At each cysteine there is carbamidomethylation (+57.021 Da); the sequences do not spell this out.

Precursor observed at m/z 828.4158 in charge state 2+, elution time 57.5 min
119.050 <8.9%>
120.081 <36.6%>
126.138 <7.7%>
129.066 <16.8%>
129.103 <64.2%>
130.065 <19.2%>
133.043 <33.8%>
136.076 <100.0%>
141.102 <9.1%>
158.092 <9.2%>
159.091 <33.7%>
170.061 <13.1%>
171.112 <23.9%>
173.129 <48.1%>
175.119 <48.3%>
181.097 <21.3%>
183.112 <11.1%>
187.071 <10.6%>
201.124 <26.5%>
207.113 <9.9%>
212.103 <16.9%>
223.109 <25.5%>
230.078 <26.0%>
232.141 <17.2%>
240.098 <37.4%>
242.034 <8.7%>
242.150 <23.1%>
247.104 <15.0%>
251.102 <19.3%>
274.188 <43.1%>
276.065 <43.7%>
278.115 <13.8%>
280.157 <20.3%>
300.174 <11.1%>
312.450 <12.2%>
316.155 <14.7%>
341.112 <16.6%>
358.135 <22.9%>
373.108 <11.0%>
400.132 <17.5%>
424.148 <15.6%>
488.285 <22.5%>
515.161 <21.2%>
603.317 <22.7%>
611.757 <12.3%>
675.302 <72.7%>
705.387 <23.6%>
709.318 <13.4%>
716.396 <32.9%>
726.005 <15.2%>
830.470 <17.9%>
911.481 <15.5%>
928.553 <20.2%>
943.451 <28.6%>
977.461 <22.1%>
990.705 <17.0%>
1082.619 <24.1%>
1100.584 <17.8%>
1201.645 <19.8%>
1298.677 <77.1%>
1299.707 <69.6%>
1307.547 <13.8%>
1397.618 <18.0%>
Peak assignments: y1 +R at 175.119 | y4 +EAL at 488.285 | y5 +D at 603.317 | y6 +L at 716.396 | y8 +VL at 928.553 | y10 +GD at 1100.584 | y11 +T at 1201.645 | y12 +P at 1298.677 | b2 +ND at 230.078 | b3 +Q at 358.135 | y1-17 at 158.092 | b3-17 at 341.112
Suggested sequence: NDQPTGDVLLDEALR
Match confidence: very high, 99%
Mods: none | Theoretical neutral mass: 1654.8162 Da | Error: +0.5 ppm | Explained intensity: 21% | Cleavages seen: 9 of 14 | From protein: Golgi phosphoprotein 3 (RRG08_056142, A0AAE0YS38) | Protein positions: 114-128 | Neutral mass: 1654.817 Da

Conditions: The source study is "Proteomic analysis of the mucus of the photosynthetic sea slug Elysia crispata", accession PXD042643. The sample was taken from Elysia crispata. The sample: material: mucus; time: adult. Proteins were cut into peptides with trypsin. Precursors were fragmented using HCD; instrument: Q Exactive.